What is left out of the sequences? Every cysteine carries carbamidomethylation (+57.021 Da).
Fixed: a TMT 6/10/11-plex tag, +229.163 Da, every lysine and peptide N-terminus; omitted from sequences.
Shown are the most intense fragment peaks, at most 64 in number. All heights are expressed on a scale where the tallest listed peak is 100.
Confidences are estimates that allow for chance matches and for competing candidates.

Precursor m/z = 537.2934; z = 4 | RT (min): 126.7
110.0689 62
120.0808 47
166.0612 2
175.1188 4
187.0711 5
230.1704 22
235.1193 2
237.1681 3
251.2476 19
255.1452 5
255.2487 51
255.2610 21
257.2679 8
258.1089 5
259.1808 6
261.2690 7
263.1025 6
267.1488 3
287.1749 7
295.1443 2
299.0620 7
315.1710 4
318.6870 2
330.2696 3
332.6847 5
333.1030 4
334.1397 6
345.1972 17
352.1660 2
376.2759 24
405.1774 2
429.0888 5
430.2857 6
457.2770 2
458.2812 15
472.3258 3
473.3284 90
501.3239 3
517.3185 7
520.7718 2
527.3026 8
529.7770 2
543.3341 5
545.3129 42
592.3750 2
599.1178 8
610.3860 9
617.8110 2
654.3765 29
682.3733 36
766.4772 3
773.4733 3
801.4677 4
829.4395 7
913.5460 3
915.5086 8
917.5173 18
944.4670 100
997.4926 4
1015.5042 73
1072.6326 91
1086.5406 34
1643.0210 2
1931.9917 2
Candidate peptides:
* DISHFDAAFFGVHPK (confidence 99%)
Mass error: +1.5 ppm | Intensity explained: 69% | Bonds covered: 13 of 14 | Residues the ladder does not order: G11-V12
Ion assignments:
110.0689  immonium H
120.0808  immonium F
187.0711  int. DA
230.1704  whole tag
235.1193  int. HP
237.1681  y(2)++
258.1089  int. DAA
263.1025  int. FD
267.1488  int. FF-CO
295.1443  int. FF
332.6847  b(4)-H2O++
334.1397  int. FDA
345.1972  b(1)
352.1660  int. FFG
376.2759  y(1)
405.1774  int. FDAA
430.2857  a(2)
457.2770  y(6)++
458.2812  b(2)
473.3284  y(2)
517.3185  a(3)
527.3026  b(3)-H2O
545.3129  b(3)
592.3750  y(3)-H2O
610.3860  y(3)
654.3765  a(4)
682.3733  b(4)
766.4772  y(5)
829.4395  b(5)
913.5460  y(6)
944.4670  b(6)
997.4926  b(7)-H2O
1015.5042  b(7)
1086.5406  b(8)

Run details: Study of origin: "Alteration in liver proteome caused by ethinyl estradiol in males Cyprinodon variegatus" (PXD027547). In terms of species, the sample is from Cyprinodon variegatus. Experimental condition: run type: fraction series; material: liver; sex: male; TMT mix: 5 ethinyl estradiol 100 ng/L pools and 5 solvent control (DMSO) pools; time: 7 days exposure. Proteolysis was carried out with trypsin. The measurements were made on LTQ Orbitrap Elite.